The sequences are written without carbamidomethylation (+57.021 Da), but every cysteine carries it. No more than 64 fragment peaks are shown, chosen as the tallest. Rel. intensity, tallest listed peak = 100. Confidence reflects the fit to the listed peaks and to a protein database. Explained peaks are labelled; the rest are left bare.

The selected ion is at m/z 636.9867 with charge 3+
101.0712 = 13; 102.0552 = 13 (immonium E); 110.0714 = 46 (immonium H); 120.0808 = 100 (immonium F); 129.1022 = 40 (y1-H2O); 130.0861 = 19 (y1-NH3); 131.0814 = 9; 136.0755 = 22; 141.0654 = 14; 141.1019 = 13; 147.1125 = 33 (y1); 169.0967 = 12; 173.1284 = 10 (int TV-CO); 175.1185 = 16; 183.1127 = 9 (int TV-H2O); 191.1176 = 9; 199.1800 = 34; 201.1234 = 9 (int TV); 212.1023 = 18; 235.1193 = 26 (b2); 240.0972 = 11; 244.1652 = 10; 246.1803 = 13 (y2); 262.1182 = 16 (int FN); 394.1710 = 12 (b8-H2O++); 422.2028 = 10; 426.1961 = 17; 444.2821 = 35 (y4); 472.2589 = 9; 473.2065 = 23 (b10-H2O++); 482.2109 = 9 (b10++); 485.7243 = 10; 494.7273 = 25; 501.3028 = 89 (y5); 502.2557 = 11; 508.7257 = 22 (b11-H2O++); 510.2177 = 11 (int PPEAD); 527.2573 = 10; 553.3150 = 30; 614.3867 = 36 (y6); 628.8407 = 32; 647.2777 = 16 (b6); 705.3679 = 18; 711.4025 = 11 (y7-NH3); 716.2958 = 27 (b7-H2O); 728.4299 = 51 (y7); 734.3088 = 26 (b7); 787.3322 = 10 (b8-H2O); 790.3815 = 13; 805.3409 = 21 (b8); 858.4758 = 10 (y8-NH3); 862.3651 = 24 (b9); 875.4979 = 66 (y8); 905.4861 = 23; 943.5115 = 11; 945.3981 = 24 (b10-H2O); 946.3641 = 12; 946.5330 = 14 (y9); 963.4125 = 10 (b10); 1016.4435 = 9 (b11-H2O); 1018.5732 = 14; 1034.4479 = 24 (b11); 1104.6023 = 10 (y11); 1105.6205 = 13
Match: HPPEADSAGTAFNLGPTVK (confident)
Chemical formula: C84H129N23O28; Mass error: +0.3 ppm; Bonds covered: 13 of 18; Order not shown by the fragments: H1-P2, P3-D6, P16-T17

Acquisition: The sample was prepared from Homo sapiens. Recorded for this sample: material: ejaculated spermatozoa. Fragmentation technique: HCD.